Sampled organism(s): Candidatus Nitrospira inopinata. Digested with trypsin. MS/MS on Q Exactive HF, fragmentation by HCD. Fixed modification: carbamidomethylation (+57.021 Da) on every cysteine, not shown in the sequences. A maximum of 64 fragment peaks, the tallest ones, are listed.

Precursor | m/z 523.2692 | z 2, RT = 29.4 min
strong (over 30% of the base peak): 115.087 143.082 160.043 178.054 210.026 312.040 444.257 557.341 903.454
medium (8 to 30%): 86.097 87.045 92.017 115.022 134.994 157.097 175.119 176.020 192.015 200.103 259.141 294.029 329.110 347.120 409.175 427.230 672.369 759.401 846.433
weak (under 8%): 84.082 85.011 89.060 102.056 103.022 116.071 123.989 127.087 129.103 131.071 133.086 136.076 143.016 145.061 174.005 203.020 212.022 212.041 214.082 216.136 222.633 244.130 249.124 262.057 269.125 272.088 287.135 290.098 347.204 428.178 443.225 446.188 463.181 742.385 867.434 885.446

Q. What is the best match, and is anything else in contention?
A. [+43.0058]-VGSSDLPATR [very likely, 90%]

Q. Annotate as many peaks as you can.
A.
| m/z | ion |
|---|---|
| 175.119 | y1 |
| 347.204 | y3 |
| 444.257 | y4 |
| 557.341 | y5 |
| 672.369 | y6 |
| 759.401 | y7 |
| 846.433 | y8 |
| 903.454 | y9 |
| 143.082 | b1 |
| 200.103 | b2 |
| 287.135 | b3 |
| 427.230 | y4-NH3 |
| 885.446 | y9-H2O |
| 443.225 | y9-H2O 2+ |
| 269.125 | b3-H2O |
| 115.087 | a1 |
| 259.141 | a3 |
| 145.061 | internal GS |
| 272.088 | internal SSD-H2O |
| 290.098 | internal SSD |
| 347.120 | internal GSSD |
| 86.097 | Imm-L/I |